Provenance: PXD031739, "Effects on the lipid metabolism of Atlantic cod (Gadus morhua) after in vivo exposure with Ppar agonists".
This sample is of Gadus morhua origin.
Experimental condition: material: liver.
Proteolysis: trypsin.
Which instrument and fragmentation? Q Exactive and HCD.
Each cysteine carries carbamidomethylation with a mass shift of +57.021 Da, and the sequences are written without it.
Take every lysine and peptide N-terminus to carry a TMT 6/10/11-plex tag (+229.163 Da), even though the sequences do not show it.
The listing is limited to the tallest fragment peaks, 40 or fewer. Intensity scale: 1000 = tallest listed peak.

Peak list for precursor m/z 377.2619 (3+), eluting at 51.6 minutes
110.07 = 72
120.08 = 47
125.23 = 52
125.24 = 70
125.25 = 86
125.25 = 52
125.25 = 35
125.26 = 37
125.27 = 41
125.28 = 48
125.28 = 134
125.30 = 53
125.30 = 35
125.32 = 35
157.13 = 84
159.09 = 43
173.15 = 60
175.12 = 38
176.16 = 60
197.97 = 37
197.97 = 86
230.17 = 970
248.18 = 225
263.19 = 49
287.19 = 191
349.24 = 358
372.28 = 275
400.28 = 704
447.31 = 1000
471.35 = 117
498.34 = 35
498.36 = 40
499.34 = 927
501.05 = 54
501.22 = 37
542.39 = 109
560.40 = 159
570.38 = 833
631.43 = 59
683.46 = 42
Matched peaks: 447.31: y2; 560.40: y3; 631.43: y4; 287.19: b1; 400.28: b2; 499.34: b3; 570.38: b4; 683.46: b5; 542.39: y3-18; 372.28: a2; 471.35: a3; 230.17: cleaved tag
Peptide call: GIVALAK, fairly high
Mass error: +0.2 ppm
Matched intensity: 73%
Bonds covered: 5 of 6
Observed mass: 1128.764 Da
Order not shown by the fragments: A6-K7